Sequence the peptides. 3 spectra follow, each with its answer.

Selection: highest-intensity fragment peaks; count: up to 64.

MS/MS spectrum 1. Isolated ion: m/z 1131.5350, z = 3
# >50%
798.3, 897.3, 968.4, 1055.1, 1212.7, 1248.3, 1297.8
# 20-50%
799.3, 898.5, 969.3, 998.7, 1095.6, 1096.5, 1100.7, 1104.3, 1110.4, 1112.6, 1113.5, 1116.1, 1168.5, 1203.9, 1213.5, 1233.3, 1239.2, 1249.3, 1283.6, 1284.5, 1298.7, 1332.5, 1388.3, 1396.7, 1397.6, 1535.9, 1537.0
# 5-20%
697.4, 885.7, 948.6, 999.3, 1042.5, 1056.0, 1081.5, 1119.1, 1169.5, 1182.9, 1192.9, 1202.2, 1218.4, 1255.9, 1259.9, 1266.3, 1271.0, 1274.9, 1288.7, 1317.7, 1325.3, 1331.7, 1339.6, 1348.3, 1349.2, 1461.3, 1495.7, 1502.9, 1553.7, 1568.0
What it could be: {"EKMDLIDLEDEHIDAEVLDSLAVTMEDFR picked at isotope +1": "almost certain, 99%"}
Fragment annotation:
- y6, 798.3
- y7, 897.3
- y8, 968.4
- y9, 1081.5
- y10, 1168.5
- y11, 1283.6
- y12, 1396.7
- y13, 1495.7
- y19^2+, 1095.6
- y24^2+, 1388.3
- y27^2+, 1568.0
- b17^2+, 998.7
- b18^2+, 1055.1
- b19^2+, 1112.6
- b21^2+, 1212.7
- b22^2+, 1248.3
- b23^2+, 1297.8
- b24^2+, 1348.3
- b27^2+, 1535.9
- b22-H2O^2+, 1239.2
- b23-H2O^2+, 1288.7
- a13, 1553.7
- y23^2+ or b11, 1331.7
- y6 iso1, 799.3
- y7 iso1, 898.5
- y8 iso1, 969.3
- y10 iso1, 1169.5
- y11 iso1, 1284.5

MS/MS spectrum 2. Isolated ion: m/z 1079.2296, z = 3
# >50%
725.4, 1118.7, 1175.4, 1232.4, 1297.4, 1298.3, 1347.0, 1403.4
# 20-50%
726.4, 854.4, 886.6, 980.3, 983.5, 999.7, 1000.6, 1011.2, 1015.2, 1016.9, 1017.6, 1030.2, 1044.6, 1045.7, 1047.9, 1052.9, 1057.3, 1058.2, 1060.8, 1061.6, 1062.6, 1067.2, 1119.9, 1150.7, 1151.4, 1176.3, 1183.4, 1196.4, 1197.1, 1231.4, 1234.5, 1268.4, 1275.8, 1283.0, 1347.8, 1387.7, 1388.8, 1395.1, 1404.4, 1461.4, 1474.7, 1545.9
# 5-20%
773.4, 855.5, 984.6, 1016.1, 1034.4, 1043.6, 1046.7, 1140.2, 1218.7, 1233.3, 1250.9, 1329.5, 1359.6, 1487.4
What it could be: {"SVKDLVMLLFETSLLASGFSLEEPGTHASR picked at isotope +1": "almost certain, 99%"}
Fragment annotation:
- y7, 725.4
- y8, 854.4
- y9, 983.5
- y11, 1183.4
- y13, 1387.7
- y14, 1474.7
- y15, 1545.9
- y21^2+, 1118.7
- y22^2+, 1175.4
- y24^2+, 1297.4
- y25^2+, 1347.0
- y26^2+, 1403.4
- b9, 999.7
- b11, 1275.8
- b28^2+, 1487.4
- y15^2+ or b7, 773.4
- b8 or y17^2+, 886.6
- y7 iso1, 726.4
- y9 iso1, 984.6
- b9 iso1, 1000.6

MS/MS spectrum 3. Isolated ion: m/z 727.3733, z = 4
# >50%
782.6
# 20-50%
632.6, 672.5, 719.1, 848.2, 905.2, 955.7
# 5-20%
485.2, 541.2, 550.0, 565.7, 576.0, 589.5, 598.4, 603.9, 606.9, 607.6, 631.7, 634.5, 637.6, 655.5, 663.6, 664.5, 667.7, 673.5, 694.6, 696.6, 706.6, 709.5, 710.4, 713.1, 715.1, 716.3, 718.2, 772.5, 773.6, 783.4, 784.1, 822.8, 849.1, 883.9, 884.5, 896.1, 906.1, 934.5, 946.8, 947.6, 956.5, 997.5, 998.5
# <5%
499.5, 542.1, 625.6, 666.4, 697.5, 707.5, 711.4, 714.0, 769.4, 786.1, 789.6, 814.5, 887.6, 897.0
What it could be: {"KELGLNNDITNMN[+0.9840]GGAIALGHPLAASGTR": "highly likely, 90%"}
Fragment annotation:
- y8, 772.5
- y12^2+, 576.0
- y13^2+, 632.6
- y15^2+, 696.6
- y17^2+, 782.6
- y18^2+, 848.2
- y19^2+, 905.2
- y19^3+, 603.9
- y20^2+, 955.7
- b6, 655.5
- b7, 769.4
- b8, 884.5
- b9, 997.5
- b12^2+, 672.5
- y17-H2O^2+, 773.6
- b9 iso1, 998.5

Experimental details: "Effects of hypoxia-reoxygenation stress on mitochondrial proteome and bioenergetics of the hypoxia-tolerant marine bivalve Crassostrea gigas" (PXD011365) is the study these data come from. The sample under study is from Magallana gigas. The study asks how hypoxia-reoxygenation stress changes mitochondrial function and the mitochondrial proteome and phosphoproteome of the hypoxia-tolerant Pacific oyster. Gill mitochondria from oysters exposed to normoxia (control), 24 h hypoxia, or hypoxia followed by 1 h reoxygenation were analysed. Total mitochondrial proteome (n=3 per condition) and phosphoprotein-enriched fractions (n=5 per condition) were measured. Cleaved with trypsin. Expect fragment mass errors of up to 0.5 m/z.